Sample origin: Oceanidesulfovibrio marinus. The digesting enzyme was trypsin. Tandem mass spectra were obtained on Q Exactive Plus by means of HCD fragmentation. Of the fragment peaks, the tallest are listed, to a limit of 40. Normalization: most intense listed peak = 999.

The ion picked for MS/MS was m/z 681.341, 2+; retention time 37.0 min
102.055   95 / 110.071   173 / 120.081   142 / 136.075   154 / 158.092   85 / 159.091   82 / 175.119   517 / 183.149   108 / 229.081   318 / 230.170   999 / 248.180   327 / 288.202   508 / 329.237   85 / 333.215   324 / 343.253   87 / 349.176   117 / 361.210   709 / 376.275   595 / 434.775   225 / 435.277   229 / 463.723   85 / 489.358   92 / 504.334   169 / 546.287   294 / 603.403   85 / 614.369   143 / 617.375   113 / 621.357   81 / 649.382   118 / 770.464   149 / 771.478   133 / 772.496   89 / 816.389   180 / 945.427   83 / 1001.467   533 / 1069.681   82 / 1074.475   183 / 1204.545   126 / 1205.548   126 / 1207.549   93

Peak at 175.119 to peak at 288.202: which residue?
The residue mass of leucine or isoleucine (L/I) is 113.084, which matches the gap of 113.083.

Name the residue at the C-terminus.
Arginine (R)

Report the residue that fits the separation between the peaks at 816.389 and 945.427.
Measured gap 129.038 versus residue mass 129.043: a match to glutamate (E).

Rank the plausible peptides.
  (+229.16)-MPGWDEELR	0.99

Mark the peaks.
y1 175.119, y2 288.202, y4 546.287, y8 1001.467, b1 361.210, b5 816.389, b6 945.427, b7 1074.475, y1-NH3 158.092, a1 333.215, Imm-E 102.055, Imm-W 159.091, cleaved tag 230.170